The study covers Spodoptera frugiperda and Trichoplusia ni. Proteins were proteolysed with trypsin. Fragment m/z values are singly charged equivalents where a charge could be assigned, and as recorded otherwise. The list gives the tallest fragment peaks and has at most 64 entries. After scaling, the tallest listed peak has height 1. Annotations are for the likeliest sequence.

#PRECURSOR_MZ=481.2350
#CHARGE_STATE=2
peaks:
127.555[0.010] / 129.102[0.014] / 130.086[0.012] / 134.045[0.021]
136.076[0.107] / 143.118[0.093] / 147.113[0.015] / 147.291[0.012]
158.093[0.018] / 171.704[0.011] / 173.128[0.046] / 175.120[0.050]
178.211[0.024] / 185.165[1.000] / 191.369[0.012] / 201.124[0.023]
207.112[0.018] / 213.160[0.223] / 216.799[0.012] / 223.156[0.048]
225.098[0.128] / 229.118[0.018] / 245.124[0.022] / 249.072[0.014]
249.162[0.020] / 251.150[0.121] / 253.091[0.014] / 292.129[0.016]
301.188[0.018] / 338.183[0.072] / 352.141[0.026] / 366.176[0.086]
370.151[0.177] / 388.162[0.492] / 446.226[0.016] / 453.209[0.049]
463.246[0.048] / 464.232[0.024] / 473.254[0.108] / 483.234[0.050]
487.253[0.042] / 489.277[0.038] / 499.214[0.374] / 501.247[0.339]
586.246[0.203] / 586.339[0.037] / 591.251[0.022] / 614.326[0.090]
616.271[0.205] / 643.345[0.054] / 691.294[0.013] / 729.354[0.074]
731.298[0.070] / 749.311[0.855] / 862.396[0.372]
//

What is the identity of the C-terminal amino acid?
Aspartate [D].

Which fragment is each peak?
134.045 y1+; 249.072 y2+; 499.214 y4+; 586.246 y5+; 749.311 y6+; 862.396 y7+; 213.160 b2+; 731.298 y6-H2O+; 185.165 a2+; 201.124 internal LD-CO; 223.156 internal HL-CO; 225.098 internal SH; 229.118 internal LD; 251.150 internal HL; 338.183 internal SHL; 366.176 internal HLD; 370.151 internal YSH-H2O; 388.162 internal YSH; 453.209 internal SHLD; 501.247 internal LYSH; 136.076 Y immonium

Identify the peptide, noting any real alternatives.
VLYSHLDD
Confidence in the match: confident, 99%
Lower-ranked matches: none

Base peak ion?
m/z 185.165 is a2+: the first 2 residues (VL), charge 1+, minus CO.

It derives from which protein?
Aconitate hydratase, mitochondrial (LOC118264042, A0A9R0CX38, Spodoptera frugiperda), residues 75 to 82 (other genes whose proteins hold it: 2).

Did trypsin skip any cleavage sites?
No site was missed.